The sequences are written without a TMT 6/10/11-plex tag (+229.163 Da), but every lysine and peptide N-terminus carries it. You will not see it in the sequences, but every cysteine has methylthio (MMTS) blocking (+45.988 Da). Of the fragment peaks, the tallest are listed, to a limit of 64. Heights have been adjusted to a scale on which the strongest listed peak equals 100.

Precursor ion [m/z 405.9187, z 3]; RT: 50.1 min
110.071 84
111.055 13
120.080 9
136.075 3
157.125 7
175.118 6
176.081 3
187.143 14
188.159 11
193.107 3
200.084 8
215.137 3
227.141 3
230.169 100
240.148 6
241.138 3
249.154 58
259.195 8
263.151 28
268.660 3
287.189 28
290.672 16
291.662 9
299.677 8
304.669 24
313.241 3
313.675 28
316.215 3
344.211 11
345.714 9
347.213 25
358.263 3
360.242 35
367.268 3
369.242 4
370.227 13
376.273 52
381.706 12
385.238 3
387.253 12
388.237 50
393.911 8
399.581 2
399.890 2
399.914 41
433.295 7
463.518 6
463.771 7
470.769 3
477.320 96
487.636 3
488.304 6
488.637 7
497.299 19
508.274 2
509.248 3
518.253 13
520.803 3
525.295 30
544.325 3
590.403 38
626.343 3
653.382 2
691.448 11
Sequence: GTHTLTK (confidence 99%)
Chemical formula: C48[13C]8H96N12[15N]2O15
Theoretical neutral mass: 1214.7389 Da
Matched intensity: 68%
Source protein: Cystatin-C (Cst3, P14841)
Position in protein: 128-134
Species: Rattus norvegicus
Fragment annotation: 110.071 (immonium H) | 187.143 (int TL-CO) | 215.137 (int TL) | 230.169 (cleaved tag) | 259.195 (a1) | 263.151 (b3^2) | 287.189 (b1) | 304.669 (b4-H2O^2) | 313.675 (b4^2) | 358.263 (y1-H2O) | 360.242 (a2) | 370.227 (b2-H2O) | 376.273 (y1) | 388.237 (b2) | 399.914 (precursor-H2O^3) | 477.320 (y2) | 497.299 (a3) | 525.295 (b3) | 590.403 (y3) | 626.343 (b4) | 691.448 (y4)

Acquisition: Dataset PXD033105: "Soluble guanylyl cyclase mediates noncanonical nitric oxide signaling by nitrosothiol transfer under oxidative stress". Species in the dataset: Mus musculus and Rattus norvegicus. Protease used: trypsin. Analysis was carried out on Q Exactive HF.